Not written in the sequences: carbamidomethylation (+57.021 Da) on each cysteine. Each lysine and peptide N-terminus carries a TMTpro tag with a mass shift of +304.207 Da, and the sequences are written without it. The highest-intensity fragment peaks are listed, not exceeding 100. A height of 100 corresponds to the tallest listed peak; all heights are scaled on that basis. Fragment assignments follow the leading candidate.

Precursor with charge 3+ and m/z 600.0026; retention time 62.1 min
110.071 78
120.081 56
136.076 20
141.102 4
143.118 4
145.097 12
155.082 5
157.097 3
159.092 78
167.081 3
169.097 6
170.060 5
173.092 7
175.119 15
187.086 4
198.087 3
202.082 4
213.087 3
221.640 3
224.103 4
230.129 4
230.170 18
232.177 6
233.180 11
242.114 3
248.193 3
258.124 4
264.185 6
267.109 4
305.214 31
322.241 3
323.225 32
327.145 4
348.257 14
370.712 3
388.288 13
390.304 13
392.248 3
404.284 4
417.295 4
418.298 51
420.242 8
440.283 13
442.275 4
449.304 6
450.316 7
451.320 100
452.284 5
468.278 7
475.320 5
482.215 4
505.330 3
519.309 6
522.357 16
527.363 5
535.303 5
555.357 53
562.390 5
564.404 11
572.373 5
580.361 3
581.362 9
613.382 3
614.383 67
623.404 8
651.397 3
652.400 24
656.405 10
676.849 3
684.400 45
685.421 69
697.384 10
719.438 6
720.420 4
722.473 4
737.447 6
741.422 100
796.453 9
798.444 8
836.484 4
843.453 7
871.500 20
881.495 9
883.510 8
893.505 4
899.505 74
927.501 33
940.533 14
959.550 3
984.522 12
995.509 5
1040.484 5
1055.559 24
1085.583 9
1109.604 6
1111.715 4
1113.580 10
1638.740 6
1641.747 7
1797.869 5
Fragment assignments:
| m/z | ion |
|---|---|
| 451.320 | y1 +K |
| 614.383 | y2 +Y |
| 685.421 | y3 +A |
| 871.500 | y4 +W |
| 418.298 | b1 +I |
| 555.357 | b2 +H |
| 684.400 | b3 +E |
| 741.422 | b4 +G |
| 927.501 | b5 +W |
| 1113.580 | b6 +W |
| 390.304 | a1 |
| 527.363 | a2 |
| 656.405 | a3 |
| 1085.583 | a6 |
| 899.505 | precursor++ |
| 230.129 | int(WA-CO) |
| 258.124 | int(WA) |
| 267.109 | int(HE) |
| 110.071 | H immonium |
| 136.076 | Y immonium |
| 159.092 | W immonium |
| 305.214 | tag ion |
What it could be:
  IHEGWWAYK | very high, 99%
Modifications: only the fixed ones
Molecular formula: C75[13C]14H126N16[15N]4O19
Calculated monoisotopic mass: 1796.9859 Da
Precursor error: +0.0 ppm

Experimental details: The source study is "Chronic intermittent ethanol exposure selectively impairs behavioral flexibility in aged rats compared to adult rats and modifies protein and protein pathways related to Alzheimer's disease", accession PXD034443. The sample material stems from Rattus norvegicus. Sample details: material: hippocampus; time: aged (70 weeks old at start); tmt mix: ethanol gavage and water gavage rats; fraction: 14. The protease used was trypsin. The data come from Q Exactive HF.